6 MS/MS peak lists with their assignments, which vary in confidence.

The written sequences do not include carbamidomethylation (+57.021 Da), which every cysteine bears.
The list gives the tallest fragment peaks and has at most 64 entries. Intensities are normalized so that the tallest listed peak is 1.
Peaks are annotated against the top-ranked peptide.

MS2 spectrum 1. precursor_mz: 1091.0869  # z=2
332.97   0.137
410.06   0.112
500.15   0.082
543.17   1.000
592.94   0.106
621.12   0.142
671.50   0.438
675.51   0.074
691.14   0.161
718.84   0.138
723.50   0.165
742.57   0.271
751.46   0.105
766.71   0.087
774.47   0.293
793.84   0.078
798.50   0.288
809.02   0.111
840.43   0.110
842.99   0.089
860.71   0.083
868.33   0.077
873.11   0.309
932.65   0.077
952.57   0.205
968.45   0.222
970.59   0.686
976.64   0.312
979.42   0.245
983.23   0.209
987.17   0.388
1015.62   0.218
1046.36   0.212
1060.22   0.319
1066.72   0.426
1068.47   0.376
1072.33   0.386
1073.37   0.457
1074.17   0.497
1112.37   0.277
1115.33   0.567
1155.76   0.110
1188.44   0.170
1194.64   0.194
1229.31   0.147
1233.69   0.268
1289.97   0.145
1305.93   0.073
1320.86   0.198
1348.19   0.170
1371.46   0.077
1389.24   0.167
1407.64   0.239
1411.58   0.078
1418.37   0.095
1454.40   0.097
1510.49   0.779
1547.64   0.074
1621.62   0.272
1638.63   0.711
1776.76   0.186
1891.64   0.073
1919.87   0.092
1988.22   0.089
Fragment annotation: 332.97 [y3 +ASR], 543.17 [y5 +PL], 671.50 [y6 +Q], 742.57 [y7 +A], 952.57 [y9 +PI], 1066.72 [y10 +N], 1194.64 [y11 +Q], 1407.64 [y13 +VN], 774.47 [b6], 987.17 [b8 +VN], 1115.33 [b9 +Q], 1229.31 [b10 +N], 1510.49 [b13 +PIA], 1638.63 [b14 +Q], 1919.87 [b17 +PLA], 1621.62 [b14-NH3], 1411.58 [a12], 873.11 [b7 or y16-H2O++]
Peptide candidates:
  [Delta:H(2)C(2)]-TYQELLVNQNPIAQPLASR, probability 85%
PTMs: an acetaldehyde adduct on the N-terminus | Monoisotopic mass: 2180.1590 Da | Neutral mass: 2180.159 Da

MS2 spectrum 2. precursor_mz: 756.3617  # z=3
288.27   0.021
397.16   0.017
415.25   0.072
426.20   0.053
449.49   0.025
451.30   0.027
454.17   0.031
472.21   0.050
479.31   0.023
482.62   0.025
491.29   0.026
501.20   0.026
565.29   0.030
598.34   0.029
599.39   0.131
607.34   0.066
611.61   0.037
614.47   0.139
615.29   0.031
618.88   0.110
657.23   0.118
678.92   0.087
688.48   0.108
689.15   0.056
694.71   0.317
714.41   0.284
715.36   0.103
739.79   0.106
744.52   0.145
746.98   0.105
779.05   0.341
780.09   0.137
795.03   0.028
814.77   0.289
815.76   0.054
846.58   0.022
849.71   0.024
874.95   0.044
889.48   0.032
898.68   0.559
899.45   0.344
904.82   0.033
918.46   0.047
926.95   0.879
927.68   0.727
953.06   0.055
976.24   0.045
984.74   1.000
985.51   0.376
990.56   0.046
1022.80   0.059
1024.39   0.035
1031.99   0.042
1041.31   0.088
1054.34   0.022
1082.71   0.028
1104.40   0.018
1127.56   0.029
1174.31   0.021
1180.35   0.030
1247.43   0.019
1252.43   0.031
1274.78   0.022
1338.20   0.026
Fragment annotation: 501.20 [y4], 614.47 [y10++], 678.92 [y11++ +E], 714.41 [y12++ +A], 779.05 [y13++ +E], 814.77 [y14++ +A], 898.68 [y16++ +PA], 926.95 [y17++ +G], 984.74 [y18++ +D], 1041.31 [y19++ +L], 694.71 [y19+++], 415.25 [b4], 472.21 [b5 +G], 598.34 [y5-H2O], 688.48 [y19-H2O+++], 397.16 [b4-H2O], 454.17 [b5-H2O], 599.39 [y5-NH3 or y16+++]
Peptide candidates:
  DALDGPAAEAEPE[Methyl]HSFDGLRR, probability 35%
  DALDGPAAEAE[Methyl]PEHSFDGLRR, probability 35%
  DALDGPAAEAEPEHSFDGLR[Methyl]R, probability 10%
  DALDGPAAEAEPEHSFD[Methyl]GLRR, probability 5%
Positional isomers that this scan does not fully resolve.
Neutral mass: 2266.063 Da

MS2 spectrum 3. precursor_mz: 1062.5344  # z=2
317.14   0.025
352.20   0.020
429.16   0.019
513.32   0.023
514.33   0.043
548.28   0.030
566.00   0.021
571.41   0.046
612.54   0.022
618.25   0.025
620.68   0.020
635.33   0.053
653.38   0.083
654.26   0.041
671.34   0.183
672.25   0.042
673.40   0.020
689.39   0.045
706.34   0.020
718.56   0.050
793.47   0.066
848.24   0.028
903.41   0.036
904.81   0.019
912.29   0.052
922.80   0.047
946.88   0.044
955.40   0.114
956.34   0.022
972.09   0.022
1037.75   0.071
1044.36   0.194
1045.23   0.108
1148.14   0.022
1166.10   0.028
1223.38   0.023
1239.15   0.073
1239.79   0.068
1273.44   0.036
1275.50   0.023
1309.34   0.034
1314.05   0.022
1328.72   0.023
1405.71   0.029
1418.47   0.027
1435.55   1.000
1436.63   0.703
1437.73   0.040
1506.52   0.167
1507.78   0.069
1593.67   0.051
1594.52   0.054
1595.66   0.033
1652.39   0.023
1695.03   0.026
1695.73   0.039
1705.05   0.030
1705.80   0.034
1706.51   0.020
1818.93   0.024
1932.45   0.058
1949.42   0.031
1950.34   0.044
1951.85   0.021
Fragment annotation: 548.28 [y4], 635.33 [y5 +S], 706.34 [y6 +A], 793.47 [y7 +S], 1239.79 [y10 +W[Oxidation]DE], 1435.55 [y12 +PV], 718.56 [y12++], 1506.52 [y13 +A], 1593.67 [y14 +S], 1695.03 [y15 +T], 955.40 [y17++ +SQ], 618.25 [b6], 513.32 [b5-H2O], 514.33 [b5-NH3], 671.34 [b7-H2O], 1818.93 [b17-H2O], 1695.73 [a16], 1436.63 [y12 M+1], 1594.52 [y14 M+1]
Peptide candidates:
  TISQTSAPVW[Oxidation]DESASFLIR, probability 65%
  TISQTSAP[Oxidation]VWDESASFLIR, probability 5%
Positional isomers that this scan does not fully resolve.
Neutral mass: 2123.054 Da

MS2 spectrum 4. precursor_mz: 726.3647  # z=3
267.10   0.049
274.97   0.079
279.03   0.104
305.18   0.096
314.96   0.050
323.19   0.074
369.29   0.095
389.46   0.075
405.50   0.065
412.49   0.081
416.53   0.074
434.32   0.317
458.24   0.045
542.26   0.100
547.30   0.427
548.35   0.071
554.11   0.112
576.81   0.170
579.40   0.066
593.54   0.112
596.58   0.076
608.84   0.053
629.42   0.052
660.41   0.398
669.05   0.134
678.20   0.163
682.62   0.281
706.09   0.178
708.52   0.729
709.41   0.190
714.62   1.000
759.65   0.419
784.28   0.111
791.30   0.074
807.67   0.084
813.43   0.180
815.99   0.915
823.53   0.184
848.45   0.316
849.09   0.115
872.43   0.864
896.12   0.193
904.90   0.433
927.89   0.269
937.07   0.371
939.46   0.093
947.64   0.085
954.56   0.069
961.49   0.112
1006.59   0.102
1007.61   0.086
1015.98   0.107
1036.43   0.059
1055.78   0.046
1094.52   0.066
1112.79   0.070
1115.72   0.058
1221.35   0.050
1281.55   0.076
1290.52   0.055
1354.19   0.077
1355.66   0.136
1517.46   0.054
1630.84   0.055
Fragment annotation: 305.18 [y3 +SAK], 434.32 [y4 +E], 547.30 [y5 +L], 660.41 [y6 +L], 823.53 [y7 +Y], 412.49 [y7++], 682.62 [y12++], 848.45 [y15++ +M[Oxidation]AL], 904.90 [y16++ +I], 961.49 [y17++ +L], 369.29 [b4], 629.42 [b6 +IM[Oxidation]], 813.43 [b8 +AL], 576.81 [b11++ +HDS], 678.20 [b13++ +SD], 759.65 [b14++ +Y], 1630.84 [b15 +L], 815.99 [b15++], 872.43 [b16++ +L], 937.07 [b17++ +E], 1015.98 [b19++ +SA], 1094.52 [y10-H2O], 896.12 [y16-H2O++], 927.89 [b17-H2O++], 669.05 [b13-H2O++ or y18-H2O+++], 548.35 [y5 M+1]
Peptide candidates:
  [Delta:H(2)C(2)]-AGTLIM[Oxidation]ALHDSSDYLLESAK, probability 80%
Neutral mass: 2176.072 Da

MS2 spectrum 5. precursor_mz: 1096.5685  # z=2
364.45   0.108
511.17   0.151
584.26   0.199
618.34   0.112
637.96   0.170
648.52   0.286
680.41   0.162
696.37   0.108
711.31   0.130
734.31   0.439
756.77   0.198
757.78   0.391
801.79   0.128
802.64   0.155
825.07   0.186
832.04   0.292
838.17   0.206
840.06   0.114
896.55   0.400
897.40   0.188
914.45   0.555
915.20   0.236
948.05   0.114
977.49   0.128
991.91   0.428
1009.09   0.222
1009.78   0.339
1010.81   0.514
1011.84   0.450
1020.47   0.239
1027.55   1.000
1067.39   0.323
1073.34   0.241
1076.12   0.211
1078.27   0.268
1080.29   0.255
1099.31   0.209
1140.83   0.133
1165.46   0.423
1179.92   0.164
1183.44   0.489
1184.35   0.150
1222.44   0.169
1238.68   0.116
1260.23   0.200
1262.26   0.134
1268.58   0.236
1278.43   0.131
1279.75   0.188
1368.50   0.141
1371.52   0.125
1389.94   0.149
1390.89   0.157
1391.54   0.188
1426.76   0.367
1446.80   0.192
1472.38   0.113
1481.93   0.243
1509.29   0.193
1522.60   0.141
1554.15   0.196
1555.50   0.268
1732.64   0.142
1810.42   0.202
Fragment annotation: 914.45 [y7], 1027.55 [y8 +L], 1183.44 [y10 +GV], 1481.93 [y13 +NAI], 511.17 [b5], 711.31 [b7 +SL], 896.55 [b9 +NA], 1009.78 [b10 +I], 1165.46 [b12 +GV], 1279.75 [y11-NH3], 897.40 [b9 M+1], 1184.35 [y10 M+1]
Peptide candidates:
  [Delta:H(2)C(2)]-VANAESLNAIGVLIYM[Oxidation]DQTK, probability 40%
Neutral mass: 2191.122 Da

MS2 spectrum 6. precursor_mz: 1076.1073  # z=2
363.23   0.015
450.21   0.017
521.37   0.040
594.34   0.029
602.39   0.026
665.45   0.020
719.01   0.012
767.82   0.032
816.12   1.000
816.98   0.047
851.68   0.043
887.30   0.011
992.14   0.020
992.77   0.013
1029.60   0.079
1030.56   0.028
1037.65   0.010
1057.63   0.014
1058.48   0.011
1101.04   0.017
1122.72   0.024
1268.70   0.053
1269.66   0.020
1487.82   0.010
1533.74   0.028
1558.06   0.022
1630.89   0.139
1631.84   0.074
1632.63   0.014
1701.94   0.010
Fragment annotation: 594.34 [y6], 665.45 [y7 +A], 1029.60 [y11], 1268.70 [y14 +PAA], 1533.74 [y17 +PPA], 767.82 [y17++], 1630.89 [y18 +P], 816.12 [y18++], 851.68 [y19++ +A], 992.14 [y22++ +PLA], 450.21 [b5], 521.37 [b6 +A], 1122.72 [b13], 1558.06 [b18], 1030.56 [y11 M+1], 1269.66 [y14 M+1], 1631.84 [y18 M+1]
Peptide candidates:
  [Delta:H(2)C(2)]-AAPLAAPPPAPAAPPAVAPPAGPR, probability 35%
Neutral mass: 2150.200 Da

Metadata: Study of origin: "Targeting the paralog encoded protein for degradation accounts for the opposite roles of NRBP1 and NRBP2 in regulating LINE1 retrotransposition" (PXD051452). The biological source of the sample is Homo sapiens. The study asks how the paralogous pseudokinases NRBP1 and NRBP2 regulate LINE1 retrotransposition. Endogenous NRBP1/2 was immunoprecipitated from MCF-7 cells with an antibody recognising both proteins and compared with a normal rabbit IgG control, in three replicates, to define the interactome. The peptides come from proteins digested with trypsin. MS2 resolution: low (0.5 m/z tolerance).